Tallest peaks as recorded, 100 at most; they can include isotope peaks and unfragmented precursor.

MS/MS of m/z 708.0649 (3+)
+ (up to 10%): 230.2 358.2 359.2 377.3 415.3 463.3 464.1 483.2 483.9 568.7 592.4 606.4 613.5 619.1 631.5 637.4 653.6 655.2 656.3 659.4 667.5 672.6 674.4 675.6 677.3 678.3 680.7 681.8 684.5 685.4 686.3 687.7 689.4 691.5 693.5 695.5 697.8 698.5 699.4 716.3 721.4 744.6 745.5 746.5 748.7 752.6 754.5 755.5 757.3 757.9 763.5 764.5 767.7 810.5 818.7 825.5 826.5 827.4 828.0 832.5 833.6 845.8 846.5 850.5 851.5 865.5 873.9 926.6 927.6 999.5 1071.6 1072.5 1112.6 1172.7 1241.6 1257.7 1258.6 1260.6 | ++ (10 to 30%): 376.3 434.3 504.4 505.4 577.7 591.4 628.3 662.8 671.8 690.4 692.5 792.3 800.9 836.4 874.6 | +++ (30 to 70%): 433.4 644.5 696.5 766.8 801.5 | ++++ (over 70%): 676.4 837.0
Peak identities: 358.2 (b1) | 376.3 (y1) | 377.3 (y1 isotope) | 415.3 (y2-H2O) | 433.4 (y2) | 434.3 (y2 isotope) | 504.4 (y3) | 505.4 (y3 isotope) | 577.7 (b10-H2O^2+) | 591.4 (y4) | 592.4 (y4 isotope) | 692.5 (y5) | 693.5 (y5 isotope) | 745.5 (y6-H2O) | 746.5 (y6-NH3) | 754.5 (b5) | 763.5 (y6) | 766.8 (b14^2+) | 836.4 (b16-H2O^2+) | 845.8 (b16^2+) | 850.5 (y7) | 926.6 (b7) | 927.6 (b7 isotope)
Candidates, best first: {"[TMT6plex]-QPSLVATGSTTSATSAGK[TMT6plex]": "confident"}
Modifications: a TMT 6/10/11-plex tag on the N-terminus and a TMT 6/10/11-plex tag on K18 | Formula: C84[13C]8H158N22[15N]2O32 | Calculated monoisotopic mass: 2121.1683 Da | Error: +2.1 ppm | Bond coverage: 10 of 17 | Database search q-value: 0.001 | From protein: Selenocysteine insertion sequence-binding protein 2-like (SECISBP2L, Q93073) | Location: 920-937 | Organism: Homo sapiens | Observed mass: 2121.173 Da | Order taken from the database: P2-V5, A6-T7, G8-T11

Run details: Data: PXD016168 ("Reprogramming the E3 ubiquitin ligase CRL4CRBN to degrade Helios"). This sample is of Homo sapiens origin. The sample: run type: fraction series; strain: Jurkat; material: cells; health: T-cell acute lymphoblastic leukemia cell line; time: 4 hours; tmt channels: vehicle (DMSO) x3, ALV1 1 µM, ALV2 1 µM; fraction: 9. Protease used: trypsin. Setup: Orbitrap Fusion Lumos, CID. The fragment scans are low resolution (about ±0.5 m/z).